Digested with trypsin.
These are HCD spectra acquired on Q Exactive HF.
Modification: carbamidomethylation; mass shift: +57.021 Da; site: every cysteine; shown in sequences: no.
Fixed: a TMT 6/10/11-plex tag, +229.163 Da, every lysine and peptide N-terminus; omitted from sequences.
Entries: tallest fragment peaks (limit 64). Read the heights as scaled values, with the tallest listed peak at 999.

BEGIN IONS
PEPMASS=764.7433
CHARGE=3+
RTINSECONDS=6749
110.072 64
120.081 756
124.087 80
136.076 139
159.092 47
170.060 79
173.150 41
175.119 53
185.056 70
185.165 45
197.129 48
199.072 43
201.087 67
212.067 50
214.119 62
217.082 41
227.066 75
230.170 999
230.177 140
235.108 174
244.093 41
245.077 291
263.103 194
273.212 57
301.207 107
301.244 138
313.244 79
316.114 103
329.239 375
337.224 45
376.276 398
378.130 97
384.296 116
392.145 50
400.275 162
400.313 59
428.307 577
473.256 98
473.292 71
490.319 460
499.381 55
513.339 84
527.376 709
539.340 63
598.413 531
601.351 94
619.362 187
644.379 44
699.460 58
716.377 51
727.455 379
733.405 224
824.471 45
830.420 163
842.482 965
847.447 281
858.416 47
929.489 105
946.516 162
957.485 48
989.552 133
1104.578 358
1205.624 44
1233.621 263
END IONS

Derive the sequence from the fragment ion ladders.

The neutral mass is 2291.208 Da for the 3+ precursor at m/z 764.7433.

y series | from C-terminus | start H2O + H+ (19.018):
y1 376.276: +357.258 = K(+229.16)
y2 490.319: +114.043 = N
y3 619.362: +129.043 = E
y4 733.405: +114.043 = N
y5 847.447: +114.042 = N
y6 946.516: +99.069 = V
Going from the last y ion to the whole peptide (MH+): 1345.70 = an open gap

The b series goes from the N-terminus, and its starting value is a proton (1.007):
b1 329.239: +328.232 = V with the terminal +229.16
b2 428.307: +99.068 = V
b3 527.376: +99.069 = V
b4 598.413: +71.037 = A
b5 727.455: +129.042 = E
b6 842.482: +115.027 = a mass that would fit D
b7 989.552: +147.070 = F
b8 1104.578: +115.026 = D
b9 1233.621: +129.043 = E

From b 1233.621, y 946.516 and the neutral mass: 113.09 = L/I

Combined: VVVAE[gap 115.027]FDELVNNENK. These steps give only the mass of each gap. Read L as L or I.

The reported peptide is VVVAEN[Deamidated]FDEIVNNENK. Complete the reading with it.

N[Deamidated] accounts for the 115.027 gap (calc. 115.027).
The peptide's calculated mass is 2291.205 Da.

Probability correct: 0.99
Peak identities: imm F (120.081) | AE internal (201.087) | VN internal (214.119) | EN[Deamidated]-CO internal (217.082) | EN[Deamidated]-H2O internal (227.066) | cleaved tag (230.170) | N[Deamidated]F-CO internal (235.108) | NE internal (244.093) | EN[Deamidated] internal (245.077) | N[Deamidated]F internal (263.103) | a1 (301.244) | AEN[Deamidated] internal (316.114) | b1 (329.239) | y1 (376.276) | N[Deamidated]FD internal (378.130) | EN[Deamidated]F internal (392.145) | a2 (400.313) | b2 (428.307) | y2-NH3 (473.292) | y2 (490.319) | a3 (499.381) | b3 (527.376) | b4 (598.413) | y3-H2O (601.351) | y3 (619.362) | a5 (699.460) | y4-NH3 (716.377) | b5 (727.455) | y4 (733.405) | b6-H2O (824.471) | y5-NH3 (830.420) | b6 (842.482) | y5 (847.447) | y6-NH3 (929.489) | y6 (946.516) | b7 (989.552) | b8 (1104.578) | a9 (1205.624) | b9 (1233.621)